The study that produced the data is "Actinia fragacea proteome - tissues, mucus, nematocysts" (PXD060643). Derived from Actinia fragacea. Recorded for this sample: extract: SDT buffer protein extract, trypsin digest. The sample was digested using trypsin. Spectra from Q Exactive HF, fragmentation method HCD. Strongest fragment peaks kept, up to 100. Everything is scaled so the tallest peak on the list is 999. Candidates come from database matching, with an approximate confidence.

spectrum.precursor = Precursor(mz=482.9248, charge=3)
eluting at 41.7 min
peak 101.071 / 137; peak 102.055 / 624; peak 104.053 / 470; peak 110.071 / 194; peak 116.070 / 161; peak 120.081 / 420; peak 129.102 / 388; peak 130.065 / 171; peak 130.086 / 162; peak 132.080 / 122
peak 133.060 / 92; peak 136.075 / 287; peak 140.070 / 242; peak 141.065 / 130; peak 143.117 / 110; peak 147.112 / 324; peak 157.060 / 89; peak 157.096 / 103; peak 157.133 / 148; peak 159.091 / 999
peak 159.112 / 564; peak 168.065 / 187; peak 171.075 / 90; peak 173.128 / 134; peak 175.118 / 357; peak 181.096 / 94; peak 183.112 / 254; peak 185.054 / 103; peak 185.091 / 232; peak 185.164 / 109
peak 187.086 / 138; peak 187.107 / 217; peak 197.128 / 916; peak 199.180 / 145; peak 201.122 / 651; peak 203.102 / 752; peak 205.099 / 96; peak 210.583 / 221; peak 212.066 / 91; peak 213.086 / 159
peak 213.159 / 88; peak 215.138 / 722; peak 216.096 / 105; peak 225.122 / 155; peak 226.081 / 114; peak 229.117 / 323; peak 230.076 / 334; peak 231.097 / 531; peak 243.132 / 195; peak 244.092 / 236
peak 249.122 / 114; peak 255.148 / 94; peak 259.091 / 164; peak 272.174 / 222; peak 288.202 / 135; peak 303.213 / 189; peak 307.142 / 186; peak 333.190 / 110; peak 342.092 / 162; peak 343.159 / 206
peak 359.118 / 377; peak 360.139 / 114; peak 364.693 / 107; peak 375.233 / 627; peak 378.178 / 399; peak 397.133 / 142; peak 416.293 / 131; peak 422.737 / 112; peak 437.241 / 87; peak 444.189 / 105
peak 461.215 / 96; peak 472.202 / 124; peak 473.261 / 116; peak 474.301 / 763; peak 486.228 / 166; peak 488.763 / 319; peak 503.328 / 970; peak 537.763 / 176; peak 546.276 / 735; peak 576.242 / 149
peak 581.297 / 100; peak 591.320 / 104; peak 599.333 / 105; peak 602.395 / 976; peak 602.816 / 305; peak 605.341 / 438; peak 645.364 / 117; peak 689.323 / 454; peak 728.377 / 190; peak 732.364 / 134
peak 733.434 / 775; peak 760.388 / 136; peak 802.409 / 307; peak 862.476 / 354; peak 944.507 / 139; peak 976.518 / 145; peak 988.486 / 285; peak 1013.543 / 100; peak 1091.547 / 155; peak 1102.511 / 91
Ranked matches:
- ELLDNEMVSLRK, 0.99
Error: -1.5 ppm
Explained intensity: 34%
Cleavages seen: 10 of 11
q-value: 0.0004
From protein: Major antigen-like (LOC116302485, A0A6P8ILG1)
Location: 2067-2078
Neutral mass: 1445.753 Da
Residues whose order the peaks leave open: E1-L2
Annotated peaks:
102.06  a1
104.05  M immonium
129.10  y1-H2O
130.09  y1-NH3
147.11  y1
215.14  a2
225.12  b2-H2O
243.13  b2
303.21  y2
343.16  internal-LDN
359.12  internal-DNE
416.29  y3
422.74  y7-H2O++
472.20  internal-LDNE
488.76  y8++
503.33  y4
537.76  y9-NH3++
546.28  y9++
602.40  y5
602.82  y10++
733.43  y6
862.48  y7
976.52  y8
1091.55  y9